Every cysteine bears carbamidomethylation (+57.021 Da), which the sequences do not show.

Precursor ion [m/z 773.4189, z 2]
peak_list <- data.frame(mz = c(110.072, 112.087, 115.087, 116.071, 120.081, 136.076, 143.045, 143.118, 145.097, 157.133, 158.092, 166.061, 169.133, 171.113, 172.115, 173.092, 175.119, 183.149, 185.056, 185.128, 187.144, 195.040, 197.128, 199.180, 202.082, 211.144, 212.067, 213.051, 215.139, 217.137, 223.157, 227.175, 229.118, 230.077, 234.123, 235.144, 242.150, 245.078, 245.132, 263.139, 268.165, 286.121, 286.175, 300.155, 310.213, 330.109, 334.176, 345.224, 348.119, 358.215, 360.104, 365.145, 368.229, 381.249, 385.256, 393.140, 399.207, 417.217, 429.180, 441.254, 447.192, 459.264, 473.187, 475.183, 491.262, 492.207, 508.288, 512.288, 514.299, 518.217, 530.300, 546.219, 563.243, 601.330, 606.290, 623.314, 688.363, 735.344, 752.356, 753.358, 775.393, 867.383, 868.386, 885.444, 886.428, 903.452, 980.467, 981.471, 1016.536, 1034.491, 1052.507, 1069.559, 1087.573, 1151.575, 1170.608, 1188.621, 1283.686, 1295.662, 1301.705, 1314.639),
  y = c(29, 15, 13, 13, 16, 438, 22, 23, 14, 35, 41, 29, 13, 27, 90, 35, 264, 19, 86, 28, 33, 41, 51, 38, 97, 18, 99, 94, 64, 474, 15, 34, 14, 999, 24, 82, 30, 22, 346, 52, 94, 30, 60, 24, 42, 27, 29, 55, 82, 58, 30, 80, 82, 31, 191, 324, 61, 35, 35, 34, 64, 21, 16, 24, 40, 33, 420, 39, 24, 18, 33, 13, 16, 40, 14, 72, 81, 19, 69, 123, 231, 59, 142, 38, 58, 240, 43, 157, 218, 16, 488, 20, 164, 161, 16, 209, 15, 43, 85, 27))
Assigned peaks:
| m/z | ion |
|---|---|
| 175.12 | y1 |
| 385.26 | y3 |
| 514.30 | y4 |
| 601.33 | y5 |
| 688.36 | y6 |
| 775.39 | y7 |
| 903.45 | y8 |
| 1016.54 | y9 |
| 1087.57 | y10 |
| 1188.62 | y11 |
| 1301.71 | y12 |
| 245.13 | b2 |
| 358.22 | b3 |
| 459.26 | b4 |
| 530.30 | b5 |
| 158.09 | y1-NH3 |
| 368.23 | y3-NH3 |
| 885.44 | y8-H2O |
| 886.43 | y8-NH3 |
| 1069.56 | y10-H2O |
| 1170.61 | y11-H2O |
| 1283.69 | y12-H2O |
| 441.25 | b4-H2O |
| 512.29 | b5-H2O |
| 217.14 | a2 |
| 268.17 | int(LTA-H2O) |
| 286.18 | int(LTA) |
| 112.09 | Imm-R-NH3 |
Proposed peptides:
1. MLLTALQSSSEPLR (confidence 0.99)
Molecular formula: C66H116N18O22S
Calculated mass: 1544.8232 Da
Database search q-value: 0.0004
Source protein: Importin-5 (LOC118262844, A0A2H1V8C6)
Position in protein: 185-198
Residues whose order the peaks leave open: M1-L2, P12-L13

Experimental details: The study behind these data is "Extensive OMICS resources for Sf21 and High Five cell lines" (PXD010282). Species in the dataset: Spodoptera frugiperda and Trichoplusia ni. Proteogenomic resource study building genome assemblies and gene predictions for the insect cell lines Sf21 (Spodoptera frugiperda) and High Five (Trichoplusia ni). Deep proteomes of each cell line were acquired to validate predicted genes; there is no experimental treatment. Conditions of this sample: strain: Sf21; material: cells; extract: tryptic peptides, high pH reversed-phase prefractionated; method: MaxQuant Andromeda peak list, HCD FTMS. Protein digestion was performed with trypsin. Peaks come from MaxQuant's processed lists, in which most multiply charged fragments are given as 1+.